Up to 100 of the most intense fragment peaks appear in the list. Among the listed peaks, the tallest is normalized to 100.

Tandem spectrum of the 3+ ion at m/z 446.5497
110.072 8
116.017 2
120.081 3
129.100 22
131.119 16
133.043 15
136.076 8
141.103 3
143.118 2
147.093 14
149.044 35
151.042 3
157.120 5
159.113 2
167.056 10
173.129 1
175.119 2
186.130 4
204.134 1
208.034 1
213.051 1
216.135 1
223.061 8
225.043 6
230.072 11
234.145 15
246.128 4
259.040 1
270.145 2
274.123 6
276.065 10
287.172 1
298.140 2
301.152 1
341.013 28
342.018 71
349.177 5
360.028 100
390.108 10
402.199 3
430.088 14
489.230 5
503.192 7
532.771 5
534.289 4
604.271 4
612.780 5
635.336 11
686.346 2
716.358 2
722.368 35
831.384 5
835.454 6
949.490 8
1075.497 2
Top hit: LC(cam)DNLSTK(cm)NSK (75%)
Precursor neutral mass: 1336.627 Da
Fragment matches: imm C(cam) = 133.043 | y2-H2O = 216.135 | y2 = 234.145 | a2 = 246.128 | b2 = 274.123 | int. C(cam)DN = 390.108 | int. TK(cm)N = 402.199 | int. STK(cm)N = 489.230 | b4 = 503.192 | y4 = 534.289 | y10-NH3²⁺ = 604.271 | y10²⁺ = 612.780 | y5 = 635.336 | y6 = 722.368 | y7 = 835.454 | y8 = 949.490

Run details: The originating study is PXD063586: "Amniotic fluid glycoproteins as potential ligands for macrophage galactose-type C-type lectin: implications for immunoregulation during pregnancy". The sample analysed here came from Homo sapiens. Sample conditions: material: amniotic fluid. Digested with trypsin. Note that the instrument was Orbitrap Exploris 480.